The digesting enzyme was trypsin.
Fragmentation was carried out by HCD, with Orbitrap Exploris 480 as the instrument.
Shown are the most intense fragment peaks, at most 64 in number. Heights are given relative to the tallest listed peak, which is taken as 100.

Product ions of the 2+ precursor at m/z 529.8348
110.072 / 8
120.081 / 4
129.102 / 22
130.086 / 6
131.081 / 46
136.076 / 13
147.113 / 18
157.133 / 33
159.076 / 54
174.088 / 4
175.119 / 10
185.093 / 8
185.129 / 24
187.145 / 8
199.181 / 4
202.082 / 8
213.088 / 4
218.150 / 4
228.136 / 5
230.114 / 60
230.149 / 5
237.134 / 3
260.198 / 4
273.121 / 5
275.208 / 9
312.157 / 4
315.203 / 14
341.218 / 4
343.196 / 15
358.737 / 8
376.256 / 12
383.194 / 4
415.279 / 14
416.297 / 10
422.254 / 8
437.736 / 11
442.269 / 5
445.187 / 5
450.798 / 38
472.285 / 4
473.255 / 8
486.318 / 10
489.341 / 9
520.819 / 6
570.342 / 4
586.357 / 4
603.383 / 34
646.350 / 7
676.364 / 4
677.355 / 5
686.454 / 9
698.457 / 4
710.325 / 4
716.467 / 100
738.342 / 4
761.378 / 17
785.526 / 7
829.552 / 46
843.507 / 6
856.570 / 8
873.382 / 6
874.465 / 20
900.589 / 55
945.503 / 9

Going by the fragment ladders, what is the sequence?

The precursor ion (m/z 529.8348, charge 2+) has a neutral mass of 1057.655 Da.

Start at 19.018 (water plus a proton) and follow the y series from the C-terminus:
y1 147.113: +128.095 = K
y2 275.208: +128.095 = K
y3 376.256: +101.048 = T
y4 489.341: +113.085 = L/I
y5 603.383: +114.042 = N
y6 716.467: +113.084 = L/I
y7 829.552: +113.085 = L/I
y8 900.589: +71.037 = A
Gap from the last y ion to MH+: 158.07 = a gap that could be A + S, or G + T

For the b series, read from the N-terminus and start from a proton (1.007):
b2 159.076: +158.069 = a gap that could be A + S, or G + T
b3 230.114: +71.038 = A
b4 343.196: +113.082 = L/I

These steps get as far as {158.069}ALLNLTKK, leaving the gaps open. L = Leu or Ile.

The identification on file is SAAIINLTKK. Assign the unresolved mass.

158.069: SA, 158.069 by calculation
The peptide's calculated mass is 1057.650 Da.

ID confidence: 0.99
Ion assignments: y1-H2O = 129.102 | y1-NH3 = 130.086 | a2 = 131.081 | y1 = 147.113 | int AI-CO = 157.133 | b2 = 159.076 | int AI = 185.129 | int IN = 228.136 | b3 = 230.114 | int TK = 230.149 | y2 = 275.208 | a4 = 315.203 | int IIN = 341.218 | b4 = 343.196 | y6 2+ = 358.737 | y3 = 376.256 | y7 2+ = 415.279 | int INLT = 442.269 | y8 2+ = 450.798 | y9 2+ = 486.318 | y4 = 489.341 | y5-NH3 = 586.357 | y5 = 603.383 | y6-H2O = 698.457 | y6 = 716.467 | y7 = 829.552 | y8 = 900.589